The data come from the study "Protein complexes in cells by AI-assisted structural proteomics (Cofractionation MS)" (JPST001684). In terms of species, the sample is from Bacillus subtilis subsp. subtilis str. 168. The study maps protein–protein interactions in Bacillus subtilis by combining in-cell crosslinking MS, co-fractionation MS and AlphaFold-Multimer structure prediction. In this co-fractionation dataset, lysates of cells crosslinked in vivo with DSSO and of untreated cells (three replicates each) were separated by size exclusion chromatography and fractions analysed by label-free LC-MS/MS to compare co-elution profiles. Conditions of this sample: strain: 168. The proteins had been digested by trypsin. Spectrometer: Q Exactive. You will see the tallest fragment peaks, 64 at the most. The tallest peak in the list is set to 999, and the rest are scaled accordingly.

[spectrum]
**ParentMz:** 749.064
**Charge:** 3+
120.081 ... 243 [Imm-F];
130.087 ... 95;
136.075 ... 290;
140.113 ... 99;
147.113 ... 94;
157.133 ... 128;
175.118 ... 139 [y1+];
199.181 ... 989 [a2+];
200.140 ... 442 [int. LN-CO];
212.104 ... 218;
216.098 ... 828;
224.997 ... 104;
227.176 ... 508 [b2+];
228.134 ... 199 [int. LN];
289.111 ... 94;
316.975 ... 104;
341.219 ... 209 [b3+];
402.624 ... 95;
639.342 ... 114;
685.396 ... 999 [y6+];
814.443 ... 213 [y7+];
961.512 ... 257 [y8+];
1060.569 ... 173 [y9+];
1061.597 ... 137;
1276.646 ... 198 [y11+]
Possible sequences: {"LLNIDADTLTDVFEPGEVKR": "high, 90%"}
Modifications: none | Monoisotopic mass: 2244.1638 Da | Explained intensity: 66% | Backbone bonds with an ion: 8 of 19 | Protein match: tRNA (guanine-N(7)-)-methyltransferase (trmB, O34522) | Location: 92-111 | Stretches of unproven order: I4-L9, T10-D11, P15-K19